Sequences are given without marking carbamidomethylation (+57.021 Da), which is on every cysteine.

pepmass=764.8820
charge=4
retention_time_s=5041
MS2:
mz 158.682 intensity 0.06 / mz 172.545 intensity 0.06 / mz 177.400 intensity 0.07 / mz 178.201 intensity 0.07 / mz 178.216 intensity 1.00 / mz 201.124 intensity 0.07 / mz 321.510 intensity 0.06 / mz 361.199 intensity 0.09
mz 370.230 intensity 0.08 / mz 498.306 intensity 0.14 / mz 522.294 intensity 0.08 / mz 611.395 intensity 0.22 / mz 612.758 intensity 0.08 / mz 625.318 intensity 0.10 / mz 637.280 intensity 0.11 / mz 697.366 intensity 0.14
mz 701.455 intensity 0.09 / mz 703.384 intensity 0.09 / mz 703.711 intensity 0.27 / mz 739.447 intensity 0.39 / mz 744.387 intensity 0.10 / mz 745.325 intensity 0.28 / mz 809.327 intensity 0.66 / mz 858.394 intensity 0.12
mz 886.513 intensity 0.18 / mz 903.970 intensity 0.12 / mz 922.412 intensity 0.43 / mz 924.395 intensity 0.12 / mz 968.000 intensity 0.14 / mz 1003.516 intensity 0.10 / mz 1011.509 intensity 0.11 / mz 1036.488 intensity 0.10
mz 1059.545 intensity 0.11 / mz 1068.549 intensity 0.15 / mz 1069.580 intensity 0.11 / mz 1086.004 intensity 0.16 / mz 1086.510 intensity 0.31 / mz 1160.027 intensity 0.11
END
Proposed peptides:
#1 RLVEIQFPAEHGWK(+114.04)ESLLGDM(+15.99)EWR	strong, 90%
Mods: a diglycine remnant of ubiquitin on K14 and oxidation on M21
Elemental formula: C137H206N38O40S
Precursor error: +0.5 ppm
Share of listed intensity explained: 52%
Backbone bonds with an ion: 10 of 23
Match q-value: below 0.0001
Species: Homo sapiens
Observed mass: 3055.499 Da
Ion assignments: y6+ (809.33); y7+ (922.41); b6+ (739.45); y17++ 13C (1086.51); y6-CH4SO+ (745.33); b5+ (611.40); b7+ (886.51); y17++ (1086.00); b15++ (968.00); b4+ (498.31); b17-NH3++ (1059.55); b16++ (1011.51); y4+ (637.28); y2+ (361.20); b6++ (370.23); internal-SL (201.12)

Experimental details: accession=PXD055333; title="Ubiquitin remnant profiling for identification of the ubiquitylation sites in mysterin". Taxonomy: Homo sapiens. Sample details: strain: HEK293T; material: cells; genotype: mysterin wild type overexpression; extract: K-ε-GG ubiquitin remnant peptide enrichment. The digest was prepared with trypsin. Instrument: Orbitrap Fusion Lumos, HCD.